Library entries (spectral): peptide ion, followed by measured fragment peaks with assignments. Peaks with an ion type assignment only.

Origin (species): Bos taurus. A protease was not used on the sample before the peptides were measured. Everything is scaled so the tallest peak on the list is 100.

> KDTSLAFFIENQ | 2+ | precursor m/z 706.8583
  1266.641; 11 (b11)
  1249.614; 10 (b11-NH3)
  1152.588; 73 (b10)
  1023.551; 88 (b9)
  910.464; 100 (b8)
  892.453; 13 (b8-H2O)
  882.474; 9 (a8)
  797.384; 9 (y6)
  763.396; 67 (b7)
  745.388; 9 (b7-H2O)
  632.303; 6 (y5-H2O)
  616.330; 31 (b6)
  545.292; 15 (b5)
  503.244; 14 (y4)
  455.737; 7 (b8++)
  390.161; 11 (y3)
  373.134; 8 (y3-NH3)
  372.151; 15 (y3-H2O)
  295.144; 6 (int FF)
  261.118; 47 (y2)
  244.092; 33 (y2-NH3)
  243.133; 9 (int IE)
  147.076; 34 (y1)
  130.050; 6 (y1-NH3)
  120.081; 21 (F immonium)
  101.071; 4 (Q immonium)
Assignment confidence: 0.99